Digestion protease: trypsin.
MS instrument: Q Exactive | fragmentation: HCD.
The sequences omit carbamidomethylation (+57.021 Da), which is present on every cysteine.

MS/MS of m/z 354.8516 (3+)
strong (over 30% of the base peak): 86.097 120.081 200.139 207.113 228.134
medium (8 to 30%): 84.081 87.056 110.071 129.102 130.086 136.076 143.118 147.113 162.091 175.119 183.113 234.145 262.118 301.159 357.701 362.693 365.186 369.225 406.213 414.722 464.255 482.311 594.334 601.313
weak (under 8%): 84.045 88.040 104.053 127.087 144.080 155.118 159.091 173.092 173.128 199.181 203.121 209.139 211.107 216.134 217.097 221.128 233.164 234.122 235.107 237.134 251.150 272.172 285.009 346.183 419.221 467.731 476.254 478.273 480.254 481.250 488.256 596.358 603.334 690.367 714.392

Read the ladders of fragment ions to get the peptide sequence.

Since the precursor at m/z 354.8516 has charge 3+, its neutral mass is 1061.533 Da.

Reading the y ions from the C-terminus, with water plus a proton (19.018) as the start:
y1 147.113: +128.095 = K
y2 234.145: +87.032 = S
y3 365.186: +131.041 = M
y4 464.255: +99.069 = V
y5 601.313: +137.058 = H
y6 714.392: +113.079 = L/I
The gap from the last y ion to the whole peptide (MH+) is 348.15, which corresponds to a gap, left open

Sequence with mass gaps: (348.15 Da)LHVMSK. I and L are not distinguished.

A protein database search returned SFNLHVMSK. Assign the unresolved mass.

348.15 = SFN (calculated 348.143)
Total: 1061.533 Da calculated, 1061.533 Da from the precursor.

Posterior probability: 0.99
Identified fragments: a2+ 207.11, immonium L/I 86.10, immonium F 120.08, internal-NL-CO 200.14, internal-NL 228.13, y1-H2O+ 129.10, y1+ 147.11, y7++ 414.72, immonium K-NH3 84.08, y5+ 601.31, y3+ 365.19, y4+ 464.26, immonium H 110.07, y2+ 234.15, y1-NH3+ 130.09, internal-FN 262.12, y5++ 301.16, y6++ 357.70, immonium N 87.06, y7-NH3++ 406.21, internal-FN-CO 234.12, y8++ 488.26, internal-LH 251.15, internal-HV 237.13, b2+ 235.11, y2-H2O+ 216.13, y6+ 714.39, internal-HV-CO 209.14, immonium M 104.05, b2-H2O+ 217.10